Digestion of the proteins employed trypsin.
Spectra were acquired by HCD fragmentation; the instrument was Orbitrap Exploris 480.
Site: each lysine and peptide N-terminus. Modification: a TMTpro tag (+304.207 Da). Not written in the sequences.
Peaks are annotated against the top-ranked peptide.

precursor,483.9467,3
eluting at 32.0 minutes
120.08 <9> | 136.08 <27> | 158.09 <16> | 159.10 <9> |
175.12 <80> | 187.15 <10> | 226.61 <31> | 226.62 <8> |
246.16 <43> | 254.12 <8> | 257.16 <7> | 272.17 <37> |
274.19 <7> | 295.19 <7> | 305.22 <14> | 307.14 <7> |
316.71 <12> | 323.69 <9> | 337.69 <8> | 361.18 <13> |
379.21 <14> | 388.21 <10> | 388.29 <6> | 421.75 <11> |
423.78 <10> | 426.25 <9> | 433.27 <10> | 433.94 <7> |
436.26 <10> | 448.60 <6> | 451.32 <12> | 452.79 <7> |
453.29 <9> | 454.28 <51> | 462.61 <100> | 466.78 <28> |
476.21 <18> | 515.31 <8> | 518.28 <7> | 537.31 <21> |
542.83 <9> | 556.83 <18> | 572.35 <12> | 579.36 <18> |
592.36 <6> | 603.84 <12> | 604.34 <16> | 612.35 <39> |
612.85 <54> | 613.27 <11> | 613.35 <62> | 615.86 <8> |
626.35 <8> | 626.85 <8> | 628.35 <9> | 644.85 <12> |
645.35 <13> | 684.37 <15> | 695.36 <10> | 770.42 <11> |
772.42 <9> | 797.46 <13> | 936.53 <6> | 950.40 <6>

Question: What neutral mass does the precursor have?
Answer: 1448.818 Da, obtained as 3 × (m/z − 1.00728).

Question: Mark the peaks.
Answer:
y1 +R	175.12
y2 +V	274.19
y4 +PM(ox)	518.28
b1 +Q	433.27
b2^2+ +R	295.19
b5^2+ +LTE	466.78
b6^2+ +P	515.31
y1-17	158.09
y2-17	257.16
y4-64	454.28
y6-64	684.37
y7-64	797.46
b2-17	572.35
precursor-64^3+	462.61
intact tag	305.22

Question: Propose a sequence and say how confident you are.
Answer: QRLTEPM(ox)VR 99%

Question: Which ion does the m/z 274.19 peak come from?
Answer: What appears at m/z 274.19 is y2, namely the last 2 residues (VR), charge 1+.

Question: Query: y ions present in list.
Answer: y1, y2 and y4.

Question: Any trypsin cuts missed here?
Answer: 1 in total, after R2.

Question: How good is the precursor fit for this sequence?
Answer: Theory gives m/z 483.9438; the error is then +6.1 ppm.